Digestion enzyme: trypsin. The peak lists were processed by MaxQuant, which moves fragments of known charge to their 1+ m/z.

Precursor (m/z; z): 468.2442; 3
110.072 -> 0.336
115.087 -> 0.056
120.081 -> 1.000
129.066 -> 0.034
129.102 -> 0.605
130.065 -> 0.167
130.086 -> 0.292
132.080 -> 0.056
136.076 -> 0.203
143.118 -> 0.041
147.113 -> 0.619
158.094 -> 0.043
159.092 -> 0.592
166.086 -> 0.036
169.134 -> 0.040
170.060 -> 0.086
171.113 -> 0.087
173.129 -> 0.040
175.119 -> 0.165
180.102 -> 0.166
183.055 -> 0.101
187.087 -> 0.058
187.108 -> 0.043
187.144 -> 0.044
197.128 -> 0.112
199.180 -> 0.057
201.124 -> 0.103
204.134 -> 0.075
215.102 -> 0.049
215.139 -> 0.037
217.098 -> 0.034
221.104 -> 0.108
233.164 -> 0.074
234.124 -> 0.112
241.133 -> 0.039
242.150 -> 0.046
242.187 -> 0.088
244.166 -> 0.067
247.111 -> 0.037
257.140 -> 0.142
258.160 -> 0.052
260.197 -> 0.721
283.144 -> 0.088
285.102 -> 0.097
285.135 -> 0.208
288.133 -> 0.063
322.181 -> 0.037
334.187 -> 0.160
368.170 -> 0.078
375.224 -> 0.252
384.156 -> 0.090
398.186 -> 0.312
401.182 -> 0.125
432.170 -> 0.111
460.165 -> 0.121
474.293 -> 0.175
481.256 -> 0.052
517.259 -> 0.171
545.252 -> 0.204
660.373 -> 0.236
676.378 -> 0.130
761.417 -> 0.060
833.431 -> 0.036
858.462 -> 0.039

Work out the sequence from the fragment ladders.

Neutral precursor mass: 1401.711 Da, from m/z 468.2442 at charge 3+.

Starting from water plus a proton (19.018), the y series reads from the C-terminus:
y1 147.113: +128.095 = K
y2 260.197: +113.084 = L/I
y3 375.224: +115.027 = D
y4 474.293: +99.069 = V
y5 660.373: +186.080 = W
y6 761.417: +101.044 = T
Gap from the last y ion to MH+: 641.30 = an unassigned stretch

b ions in order from the N-terminus, measured from a proton (1.007):
b? 398.186: +397.179 = an unassigned stretch
b? 545.252: +147.066 = F

From b 545.252, y 761.417 and the neutral mass: 97.06 = P

What the steps support is {397.179}FPTWVDLK; they leave the rest open. Mass does not tell L from I, so L stands for either.

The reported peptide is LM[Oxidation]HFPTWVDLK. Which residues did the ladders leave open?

397.179: LM[Oxidation]H, 397.178 by calculation
The whole peptide comes to 1401.711 Da, against 1401.711 measured.

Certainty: 99%
Peak labels: 110.072 = imm H, 120.081 = imm F, 129.102 = y1-H2O+, 130.086 = y1-NH3+, 147.113 = y1+, 159.092 = imm W, 187.108 = int. VD-CO, 197.128 = b2-CH4SO+, 215.102 = int. VD, 242.187 = y2-H2O+, 257.140 = int. HF-CO, 260.197 = y2+, 285.102 = int. M[Oxidation]H, 285.135 = int. HF, 288.133 = int. TW, 334.187 = b3-CH4SO+, 375.224 = y3+, 398.186 = b3+, 401.182 = int. WVD, 432.170 = int. M[Oxidation]HF, 474.293 = y4+, 481.256 = b4-CH4SO+, 517.259 = a4+, 545.252 = b4+, 660.373 = y5+, 761.417 = y6+